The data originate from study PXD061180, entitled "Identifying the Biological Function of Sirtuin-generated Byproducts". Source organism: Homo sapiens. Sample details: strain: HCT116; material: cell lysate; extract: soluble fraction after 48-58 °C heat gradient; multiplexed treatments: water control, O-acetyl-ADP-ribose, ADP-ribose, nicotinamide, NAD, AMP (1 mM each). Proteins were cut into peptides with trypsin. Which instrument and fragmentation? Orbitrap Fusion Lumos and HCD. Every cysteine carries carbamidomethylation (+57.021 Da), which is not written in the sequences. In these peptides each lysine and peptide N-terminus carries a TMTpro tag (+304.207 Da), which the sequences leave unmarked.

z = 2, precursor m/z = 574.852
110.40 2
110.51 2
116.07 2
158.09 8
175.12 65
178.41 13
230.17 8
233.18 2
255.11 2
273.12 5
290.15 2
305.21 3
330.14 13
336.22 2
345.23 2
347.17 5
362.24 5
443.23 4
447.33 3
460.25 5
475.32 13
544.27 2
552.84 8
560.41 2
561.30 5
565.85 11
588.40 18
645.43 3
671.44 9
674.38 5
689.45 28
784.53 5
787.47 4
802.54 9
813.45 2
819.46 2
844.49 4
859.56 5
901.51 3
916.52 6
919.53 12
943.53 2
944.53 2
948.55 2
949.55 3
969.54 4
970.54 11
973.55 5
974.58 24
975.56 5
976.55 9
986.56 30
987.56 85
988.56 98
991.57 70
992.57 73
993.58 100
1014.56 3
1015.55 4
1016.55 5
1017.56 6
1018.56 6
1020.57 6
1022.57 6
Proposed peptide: GLLTIGDR
Chance of being right: 99%
Modifications: only the fixed ones; Formula: C44[13C]7H90N12[15N]2O15; Theoretical neutral mass: 1147.6886 Da; Backbone bonds with an ion: 7 of 7; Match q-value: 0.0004; From protein: ATP-citrate synthase (ACLY, P53396); Protein's organism: Homo sapiens; Precursor neutral mass: 1147.689 Da; Order not shown by the fragments: none
Peak labels: 158.09 y1-NH3+; 175.12 y1+; 273.12 y2-NH3+; 290.15 y2+; 305.21 tag ion; 330.14 y3-NH3+; 347.17 y3+; 362.24 b1+; 443.23 y4-NH3+; 447.33 a2+; 460.25 y4+; 475.32 b2+; 544.27 y5-NH3+; 560.41 a3+; 561.30 y5+; 565.85 precursor-H2O++; 588.40 b3+; 671.44 b4-H2O+; 674.38 y6+; 689.45 b4+; 784.53 b5-H2O+; 787.47 y7+; 802.54 b5+; 859.56 b6+; 974.58 b7+